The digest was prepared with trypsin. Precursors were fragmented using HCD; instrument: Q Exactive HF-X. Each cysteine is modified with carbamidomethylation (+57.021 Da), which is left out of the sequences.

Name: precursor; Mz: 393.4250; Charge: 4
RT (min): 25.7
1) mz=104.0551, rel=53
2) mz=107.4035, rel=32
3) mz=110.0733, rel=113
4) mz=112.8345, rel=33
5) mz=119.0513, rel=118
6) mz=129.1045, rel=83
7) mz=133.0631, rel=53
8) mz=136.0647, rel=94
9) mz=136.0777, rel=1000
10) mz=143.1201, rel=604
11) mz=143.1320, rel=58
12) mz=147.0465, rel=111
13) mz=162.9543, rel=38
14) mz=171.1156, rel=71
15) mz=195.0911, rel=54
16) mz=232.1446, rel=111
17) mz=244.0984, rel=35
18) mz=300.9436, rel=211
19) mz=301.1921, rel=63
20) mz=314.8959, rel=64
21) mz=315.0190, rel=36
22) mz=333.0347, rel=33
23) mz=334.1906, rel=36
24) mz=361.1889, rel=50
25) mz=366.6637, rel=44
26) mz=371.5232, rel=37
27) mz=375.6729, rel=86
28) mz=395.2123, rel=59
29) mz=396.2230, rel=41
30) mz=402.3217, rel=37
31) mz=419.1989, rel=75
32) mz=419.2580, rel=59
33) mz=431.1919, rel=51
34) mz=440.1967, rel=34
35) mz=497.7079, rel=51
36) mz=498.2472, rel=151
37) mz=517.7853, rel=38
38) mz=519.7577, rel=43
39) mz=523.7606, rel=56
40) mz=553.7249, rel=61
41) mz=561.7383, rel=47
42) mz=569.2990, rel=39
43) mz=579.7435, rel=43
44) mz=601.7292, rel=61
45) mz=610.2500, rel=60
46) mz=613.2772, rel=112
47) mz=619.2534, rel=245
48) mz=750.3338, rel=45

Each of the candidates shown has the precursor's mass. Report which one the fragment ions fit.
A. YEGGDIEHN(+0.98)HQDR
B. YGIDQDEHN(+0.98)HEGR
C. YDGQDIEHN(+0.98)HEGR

B - YGIDQDEHN(+0.98)HEGR. b and y ions matched: 0 for A, 10 for B and 7 for C.

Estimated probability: 99%
Ion assignments: imm Y 136.0777, internal GI-CO 143.1201, y10 2+ 619.2534, y4 498.2472, imm H 110.0733, y5 613.2772, y2 232.1446, y6 2+ 375.6729, internal GI 171.1156, y10-H2O 2+ 610.2500, b4-H2O 431.1919, y8 2+ 497.7079, y3 361.1889, y9 2+ 561.7383, y6 750.3338, y6-H2O 2+ 366.6637, internal DQ 244.0984, y7 2+ 440.1967